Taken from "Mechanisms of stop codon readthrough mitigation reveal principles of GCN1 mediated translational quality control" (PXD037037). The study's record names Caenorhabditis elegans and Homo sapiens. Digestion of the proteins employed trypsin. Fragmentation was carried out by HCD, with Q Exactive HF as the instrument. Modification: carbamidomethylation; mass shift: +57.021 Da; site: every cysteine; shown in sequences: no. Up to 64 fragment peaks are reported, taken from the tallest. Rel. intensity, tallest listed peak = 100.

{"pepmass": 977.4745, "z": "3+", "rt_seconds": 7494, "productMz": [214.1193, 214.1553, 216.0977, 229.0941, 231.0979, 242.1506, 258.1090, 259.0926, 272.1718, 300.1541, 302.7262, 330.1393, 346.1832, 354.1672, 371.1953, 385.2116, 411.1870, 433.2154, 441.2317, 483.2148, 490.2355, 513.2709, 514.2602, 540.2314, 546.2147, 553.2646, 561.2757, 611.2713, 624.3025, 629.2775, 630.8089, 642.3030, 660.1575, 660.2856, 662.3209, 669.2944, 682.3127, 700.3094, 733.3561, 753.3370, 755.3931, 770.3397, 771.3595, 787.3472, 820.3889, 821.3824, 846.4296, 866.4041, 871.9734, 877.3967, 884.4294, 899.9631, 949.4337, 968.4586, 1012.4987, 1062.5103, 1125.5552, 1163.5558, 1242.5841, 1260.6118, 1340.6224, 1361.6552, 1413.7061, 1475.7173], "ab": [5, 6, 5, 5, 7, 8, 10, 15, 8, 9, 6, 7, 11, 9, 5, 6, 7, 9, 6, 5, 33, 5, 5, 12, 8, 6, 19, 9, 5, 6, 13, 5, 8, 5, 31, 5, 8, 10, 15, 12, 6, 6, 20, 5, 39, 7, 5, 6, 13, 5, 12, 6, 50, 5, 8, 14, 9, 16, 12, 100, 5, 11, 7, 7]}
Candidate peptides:
1) EELGEAAAIQISENNTPTIESATAGSGGGR (prob. 99%)
Modifications: none; Error: +3.9 ppm; Bond coverage: 19 of 29; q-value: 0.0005; Organism: Caenorhabditis elegans
Ions assigned: 346.18 y4, 433.22 y5, 490.24 y6, 561.28 y7, 662.32 y8, 733.36 y9, 820.39 y10, 949.43 y11, 1062.51 y12, 1163.56 y13, 1260.61 y14, 630.81 y14(2+), 1361.66 y15, 1475.72 y16, 259.09 b2, 629.28 b6, 700.31 b7, 771.36 b8, 884.43 b9, 1012.50 b10, 1242.58 y14-H2O, 354.17 b3-H2O, 411.19 b4-H2O, 540.23 b5-H2O, 611.27 b6-H2O, 682.31 b7-H2O, 753.34 b8-H2O, 231.10 a2, 214.12 int. AAA, 214.16 int. IQ-CO, 216.10 int. NT, 229.09 int. NN, 242.15 int. IQ, 258.11 int. GEA, 300.15 int. ELG, 330.14 int. NNT, 441.23 int. PTIE